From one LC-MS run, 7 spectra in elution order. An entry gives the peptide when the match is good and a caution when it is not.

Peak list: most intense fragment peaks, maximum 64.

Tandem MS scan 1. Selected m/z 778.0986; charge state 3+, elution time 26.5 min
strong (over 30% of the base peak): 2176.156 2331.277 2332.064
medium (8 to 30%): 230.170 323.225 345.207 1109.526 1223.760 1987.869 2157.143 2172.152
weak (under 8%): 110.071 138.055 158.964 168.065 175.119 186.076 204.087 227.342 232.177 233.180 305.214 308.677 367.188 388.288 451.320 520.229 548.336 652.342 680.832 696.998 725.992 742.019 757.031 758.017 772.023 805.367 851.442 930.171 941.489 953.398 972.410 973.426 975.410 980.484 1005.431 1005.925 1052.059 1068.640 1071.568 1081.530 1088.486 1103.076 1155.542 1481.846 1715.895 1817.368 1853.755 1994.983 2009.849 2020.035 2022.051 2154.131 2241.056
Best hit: ESSK[TMTpro]DEEPQK[TMTpro]DK[TMTpro]
Confidence: low, 60%
Not ruled out: something unlisted (low, 40%)
Explained peaks:
451.320 → y1
1223.760 → y5
1481.846 → y7
851.442 → b5
980.484 → b6
1109.526 → b7
941.489 → b11++
548.336 → y2-H2O
1081.530 → a7
305.214 → intact tag

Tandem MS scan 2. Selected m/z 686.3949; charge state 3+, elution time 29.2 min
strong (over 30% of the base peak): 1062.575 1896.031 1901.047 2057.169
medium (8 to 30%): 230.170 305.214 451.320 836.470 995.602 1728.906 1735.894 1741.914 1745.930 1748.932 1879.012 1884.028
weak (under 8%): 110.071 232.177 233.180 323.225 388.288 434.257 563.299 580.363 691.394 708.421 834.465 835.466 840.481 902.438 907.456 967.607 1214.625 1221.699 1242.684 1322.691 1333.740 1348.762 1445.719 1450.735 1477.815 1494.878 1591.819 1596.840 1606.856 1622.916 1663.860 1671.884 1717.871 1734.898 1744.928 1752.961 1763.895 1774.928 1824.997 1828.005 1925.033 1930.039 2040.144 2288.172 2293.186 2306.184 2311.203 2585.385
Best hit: [TMTpro]-EEK[TMTpro]PQ[Deamidated]QQEK[TMTpro]
Confidence: high, 95%
Explained peaks:
451.320 → y1
580.363 → y2
708.421 → y3
1062.575 → y6
1494.878 → y7
434.257 → b1
563.299 → b2
995.602 → b3
1221.699 → b5
1477.815 → b7
1606.856 → b8
691.394 → y3-NH3
967.607 → a3
2057.169 → parent
305.214 → intact tag

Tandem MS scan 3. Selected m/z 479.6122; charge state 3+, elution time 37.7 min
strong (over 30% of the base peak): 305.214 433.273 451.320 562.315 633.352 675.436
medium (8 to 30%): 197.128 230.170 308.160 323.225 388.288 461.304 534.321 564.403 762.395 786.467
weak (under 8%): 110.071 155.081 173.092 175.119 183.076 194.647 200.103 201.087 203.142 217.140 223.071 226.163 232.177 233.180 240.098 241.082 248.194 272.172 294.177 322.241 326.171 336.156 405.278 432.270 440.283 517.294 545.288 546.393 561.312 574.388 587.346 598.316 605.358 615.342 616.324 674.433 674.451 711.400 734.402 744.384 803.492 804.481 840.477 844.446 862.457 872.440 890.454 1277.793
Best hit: [TMTpro]-QEAEQ[Ammonia-loss]LK[TMTpro]
Confidence: moderate, 75%
Not ruled out: something unlisted (very low, 25%)
Explained peaks:
451.320 → y1
226.163 → y1++
564.403 → y2
675.436 → y3
804.481 → y4
433.273 → b1
562.315 → b2
633.352 → b3
762.395 → b4
546.393 → y2-H2O
786.467 → y4-H2O
545.288 → b2-NH3
615.342 → b3-H2O
616.324 → b3-NH3
744.384 → b4-H2O
405.278 → a1
534.321 → a2
605.358 → a3
734.402 → a4
173.092 → EA-CO internal
183.076 → EA-H2O internal
201.087 → EA internal
223.071 → EQ[Ammonia-loss]-H2O internal
241.082 → EQ[Ammonia-loss] internal
305.214 → intact tag

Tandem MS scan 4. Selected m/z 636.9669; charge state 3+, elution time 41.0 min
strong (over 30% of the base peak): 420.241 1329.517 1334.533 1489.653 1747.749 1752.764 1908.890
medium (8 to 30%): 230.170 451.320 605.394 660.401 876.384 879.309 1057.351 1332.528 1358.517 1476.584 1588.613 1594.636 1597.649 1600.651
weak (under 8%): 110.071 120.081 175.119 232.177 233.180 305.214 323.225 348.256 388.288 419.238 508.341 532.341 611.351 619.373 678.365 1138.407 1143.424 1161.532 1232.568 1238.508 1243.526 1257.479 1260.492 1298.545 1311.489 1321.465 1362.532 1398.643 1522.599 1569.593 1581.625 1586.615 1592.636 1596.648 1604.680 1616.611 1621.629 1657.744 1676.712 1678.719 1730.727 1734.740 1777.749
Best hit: [TMTpro]-DPC[Carbamidomethyl]AGPVC[Carbamidomethyl]DC[Carbamidomethyl]K[TMTpro] + a sodium ion in place of a proton (+21.982 Da) (site open)
Confidence: high, 90%
Explained peaks:
451.320 → y1
611.351 → y2
1232.568 → y8
1489.653 → y10
420.241 → b1
1161.532 → b8
1298.545 → b9
1908.890 → parent
305.214 → intact tag

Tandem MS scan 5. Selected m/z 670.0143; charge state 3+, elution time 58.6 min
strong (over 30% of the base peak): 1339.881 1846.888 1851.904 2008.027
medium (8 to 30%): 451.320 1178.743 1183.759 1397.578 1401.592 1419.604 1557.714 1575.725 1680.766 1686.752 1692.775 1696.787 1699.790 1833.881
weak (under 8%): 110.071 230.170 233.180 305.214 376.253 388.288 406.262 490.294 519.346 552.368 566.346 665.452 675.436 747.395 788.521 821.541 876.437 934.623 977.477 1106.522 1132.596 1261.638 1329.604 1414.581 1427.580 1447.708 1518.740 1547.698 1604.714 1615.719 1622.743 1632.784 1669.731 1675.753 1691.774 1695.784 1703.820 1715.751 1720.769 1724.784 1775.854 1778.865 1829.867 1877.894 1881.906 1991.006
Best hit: no peptide assigned

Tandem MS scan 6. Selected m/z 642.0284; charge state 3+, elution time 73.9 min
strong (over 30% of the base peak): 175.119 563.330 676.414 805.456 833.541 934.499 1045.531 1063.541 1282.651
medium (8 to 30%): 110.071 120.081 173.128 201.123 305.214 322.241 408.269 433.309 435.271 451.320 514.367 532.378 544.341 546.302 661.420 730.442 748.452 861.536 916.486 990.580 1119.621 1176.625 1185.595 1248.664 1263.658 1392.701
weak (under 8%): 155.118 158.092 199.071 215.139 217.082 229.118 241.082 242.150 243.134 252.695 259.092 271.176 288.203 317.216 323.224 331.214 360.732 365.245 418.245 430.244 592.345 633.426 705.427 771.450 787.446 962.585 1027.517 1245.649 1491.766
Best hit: [TMTpro]-KVESLEEEIQFLR
Confidence: high, 90%
Not ruled out: K[TMTpro]VESLEEEIQFLR (very low, 5%)
Localization is not certain.
Explained peaks for the first candidate:
175.119 → y1
288.203 → y2
435.271 → y3
563.330 → y4
676.414 → y5
805.456 → y6
934.499 → y7
1063.541 → y8
1176.625 → y9
1263.658 → y10
1392.701 → y11
1491.766 → y12
433.309 → b1
532.378 → b2
661.420 → b3
331.214 → b3++
748.452 → b4
861.536 → b5
990.580 → b6
1119.621 → b7
1248.664 → b8
158.092 → y1-NH3
271.176 → y2-NH3
418.245 → y3-NH3
546.302 → y4-NH3
787.446 → y6-H2O
916.486 → y7-H2O
1045.531 → y8-H2O
1245.649 → y10-H2O
514.367 → b2-H2O
730.442 → b4-H2O
633.426 → a3
833.541 → a5
962.585 → a6
173.128 → SL-CO internal
199.071 → ES-H2O internal
201.123 → SL internal
215.139 → LE-CO internal
217.082 → ES internal
229.118 → VE internal
241.082 → EE-H2O internal
242.150 → IQ internal
243.134 → LE internal
259.092 → EE internal
120.081 → immonium F
305.214 → intact tag

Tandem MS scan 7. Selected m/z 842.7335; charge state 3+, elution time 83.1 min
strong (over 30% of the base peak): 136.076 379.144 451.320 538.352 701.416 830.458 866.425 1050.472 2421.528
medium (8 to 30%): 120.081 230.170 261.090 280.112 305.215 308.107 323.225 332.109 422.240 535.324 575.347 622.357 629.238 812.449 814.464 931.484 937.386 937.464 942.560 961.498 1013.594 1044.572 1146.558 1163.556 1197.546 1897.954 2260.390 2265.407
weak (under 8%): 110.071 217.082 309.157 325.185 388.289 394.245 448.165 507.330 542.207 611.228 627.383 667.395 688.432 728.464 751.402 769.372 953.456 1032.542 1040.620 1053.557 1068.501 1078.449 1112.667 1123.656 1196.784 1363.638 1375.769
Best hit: C[Carbamidomethyl]FAYSPPGGLLSEDAMEYSK[TMTpro]
Confidence: very high, 99%
Explained peaks:
451.320 → y1
538.352 → y2
701.416 → y3
830.458 → y4
961.498 → y5
1032.542 → y6
1363.638 → y9
1897.954 → y15
308.107 → b2
379.144 → b3
542.207 → b4
629.238 → b5
937.386 → b9
1050.472 → b10
1163.556 → b11
812.449 → y4-H2O
611.228 → b5-H2O
280.112 → a2
217.082 → SE internal
261.090 → ME internal
309.157 → PPGG internal
325.185 → PGGL internal
332.109 → SED internal
422.240 → PPGGL internal
535.324 → PPGGLL internal
120.081 → immonium F
136.076 → immonium Y
305.215 → intact tag

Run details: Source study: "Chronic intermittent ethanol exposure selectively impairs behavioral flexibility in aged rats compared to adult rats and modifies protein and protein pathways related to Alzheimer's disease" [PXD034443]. The biological material was derived from Rattus norvegicus. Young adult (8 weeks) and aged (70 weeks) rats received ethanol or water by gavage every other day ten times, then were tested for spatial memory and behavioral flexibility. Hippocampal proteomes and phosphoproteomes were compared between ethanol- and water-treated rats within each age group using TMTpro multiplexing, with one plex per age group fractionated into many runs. Conditions of this sample: material: hippocampus; time: young adult (8 weeks old at start); tmt mix: ethanol gavage and water gavage rats; fraction: 18. Protein digestion was performed with trypsin. The mass spectrometer was Q Exactive HF.